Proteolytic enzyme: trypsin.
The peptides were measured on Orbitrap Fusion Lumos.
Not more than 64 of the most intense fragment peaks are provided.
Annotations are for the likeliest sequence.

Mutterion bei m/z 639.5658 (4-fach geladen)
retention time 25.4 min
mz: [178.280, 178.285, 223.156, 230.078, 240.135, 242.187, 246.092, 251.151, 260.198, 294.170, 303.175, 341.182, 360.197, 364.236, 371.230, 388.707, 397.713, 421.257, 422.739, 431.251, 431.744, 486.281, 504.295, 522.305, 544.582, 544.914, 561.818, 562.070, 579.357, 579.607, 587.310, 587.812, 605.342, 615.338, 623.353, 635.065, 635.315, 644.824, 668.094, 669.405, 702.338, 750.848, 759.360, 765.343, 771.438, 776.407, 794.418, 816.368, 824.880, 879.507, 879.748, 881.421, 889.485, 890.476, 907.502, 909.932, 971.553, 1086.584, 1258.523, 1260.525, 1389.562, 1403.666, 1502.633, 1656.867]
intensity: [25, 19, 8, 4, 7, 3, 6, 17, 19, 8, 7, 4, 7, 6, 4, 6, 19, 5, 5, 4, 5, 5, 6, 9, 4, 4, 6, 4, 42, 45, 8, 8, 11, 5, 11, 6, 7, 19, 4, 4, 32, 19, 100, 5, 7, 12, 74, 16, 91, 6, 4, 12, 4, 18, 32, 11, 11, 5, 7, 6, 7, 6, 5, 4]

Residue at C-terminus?
Lysine, i.e. K.

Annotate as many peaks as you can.
y(2) +IK 260.198, y(5) +PEE 615.338, y(6) +R 771.438, y(8) +SI 971.553, y(8)²⁺ 486.281, y(9) +D 1086.584, y(10)²⁺ +S 587.310, y(11)²⁺ +D 644.824, y(12) +D 1403.666, y(12)²⁺ 702.338, y(13)²⁺ +N 759.360, y(14)²⁺ +M 824.880, y(15)²⁺ +L 881.421, y(16)²⁺ +G 909.932, b(2) +HL 251.151, b(3) +L 364.236, b(4) +G 421.257, b(5) +T 522.305, b(6) +T 623.353, b(8) +NG 794.418, b(8)²⁺ 397.713, b(9) +L 907.502, y(2)-H2O 242.187, y(3)-H2O 371.230, y(13)-NH3²⁺ 750.848, y(14)-NH3²⁺ 816.368, b(5)-H2O 504.295, b(6)-H2O 605.342, b(6)-H2O²⁺ 303.175, b(7)-H2O²⁺ 360.197, b(8)-H2O 776.407, b(8)-H2O²⁺ 388.707, b(9)-H2O 889.485, b(9)-NH3 890.476, a(2) 223.156, a(9) 879.507, precursor-H2O⁴⁺ 635.065, precursor-NH3⁴⁺ 635.315, ND internal 230.078, MN internal 246.092, y(10)²⁺ 13C 587.812

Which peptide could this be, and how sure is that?
HLLGTTNGLMNDDSDSIRPEEIK (95%); HLLGTTNGLMNDDSDSLRPEEIK (5%)

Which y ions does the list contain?
y2, y5, y6, y8, y9, y10, y11, y12, y13, y14, y15 and y16.

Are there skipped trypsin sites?
No site was missed.